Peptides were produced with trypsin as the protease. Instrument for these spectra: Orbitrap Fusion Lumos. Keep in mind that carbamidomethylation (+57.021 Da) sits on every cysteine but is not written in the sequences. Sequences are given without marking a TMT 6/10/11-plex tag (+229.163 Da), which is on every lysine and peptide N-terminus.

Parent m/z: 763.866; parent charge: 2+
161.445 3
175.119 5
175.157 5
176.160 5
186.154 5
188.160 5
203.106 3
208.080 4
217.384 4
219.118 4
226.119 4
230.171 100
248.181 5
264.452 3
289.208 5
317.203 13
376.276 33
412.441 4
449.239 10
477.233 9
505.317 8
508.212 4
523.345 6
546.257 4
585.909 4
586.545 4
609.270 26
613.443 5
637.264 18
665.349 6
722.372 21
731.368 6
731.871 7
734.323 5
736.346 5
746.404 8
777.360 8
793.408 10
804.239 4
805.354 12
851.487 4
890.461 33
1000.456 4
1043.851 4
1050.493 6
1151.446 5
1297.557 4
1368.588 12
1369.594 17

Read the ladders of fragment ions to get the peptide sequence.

Converting the precursor at m/z 763.866 (2+) to neutral mass gives 1525.717 Da.

y series (read from the C-terminus; start 19.018, water plus a proton):
y1 376.276: +357.258 = K(+229.16)
y2 505.317: +129.041 = E
y3 665.349: +160.032 = C(+57.02)
y4 722.372: +57.023 = G
y5 793.408: +71.036 = A
y6 890.461: +97.053 = P
y7 1050.493: +160.032 = C(+57.02)
The whole peptide (MH+) lies 476.23 above the last y ion, matching a gap (could be C(+57.02) + S, after taking off the terminal +229.16, in either order)

Series: b; read from: N-terminus; start: a proton (1.007):
b1 317.203: +316.196 = S with the terminal +229.16
b2 477.233: +160.030 = C(+57.02)
b3 637.264: +160.031 = C(+57.02)
b4 734.323: +97.059 = P
b5 805.354: +71.031 = A
b? 1151.446: +346.092 = a gap (could be C(+57.02) + W, in either order)
Difference between MH+ less water and the last b ion: 357.27 = K(+229.16)

The peptide matched here is SCCPAGCEK; its mass is calculated as 1525.709 Da.

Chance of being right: 99%
What each peak is: 226.12 = int. PAG | 230.17 = cleaved tag | 289.21 = a1 | 317.20 = b1 | 376.28 = y1 | 449.24 = a2 | 477.23 = b2 | 505.32 = y2 | 609.27 = a3 | 637.26 = b3 | 665.35 = y3 | 722.37 = y4 | 734.32 = b4 | 777.36 = a5 | 793.41 = y5 | 805.35 = b5 | 890.46 = y6 | 1050.49 = y7 | 1151.45 = b8